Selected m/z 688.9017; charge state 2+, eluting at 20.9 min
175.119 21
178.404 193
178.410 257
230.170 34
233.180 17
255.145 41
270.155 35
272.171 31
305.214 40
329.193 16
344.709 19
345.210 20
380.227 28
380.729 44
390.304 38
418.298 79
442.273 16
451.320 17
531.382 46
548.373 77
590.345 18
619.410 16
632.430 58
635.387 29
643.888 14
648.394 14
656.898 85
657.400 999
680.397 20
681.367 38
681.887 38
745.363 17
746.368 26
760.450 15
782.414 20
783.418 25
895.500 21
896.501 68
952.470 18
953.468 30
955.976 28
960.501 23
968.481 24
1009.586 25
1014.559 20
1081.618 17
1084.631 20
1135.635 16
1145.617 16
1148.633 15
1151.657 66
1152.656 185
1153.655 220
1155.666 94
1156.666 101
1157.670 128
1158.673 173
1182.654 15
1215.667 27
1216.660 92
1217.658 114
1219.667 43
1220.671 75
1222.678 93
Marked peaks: {"y1": 175.119, "y2": 272.171, "y7": 745.363, "b1": 418.298, "b2": 531.382, "b3": 632.430, "y2-NH3": 255.145, "y7-CH4SO": 681.367, "y8-CH4SO": 782.414, "y9-CH4SO": 895.500, "a1": 390.304, "precursor-CH4SO^2+": 656.898, "whole tag": 305.214}
Candidate sequences:
1. [+304.2071]-LLTPAASM[+15.9949]PR [tentative, 50%]
2. other [tentative, 50%]
Precursor neutral mass: 1375.789 Da

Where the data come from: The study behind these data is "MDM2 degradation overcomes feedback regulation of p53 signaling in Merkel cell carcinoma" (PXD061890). The sample originates from Homo sapiens. Digestion protease: trypsin. Recorded with HCD fragmentation (instrument: Orbitrap Fusion Lumos).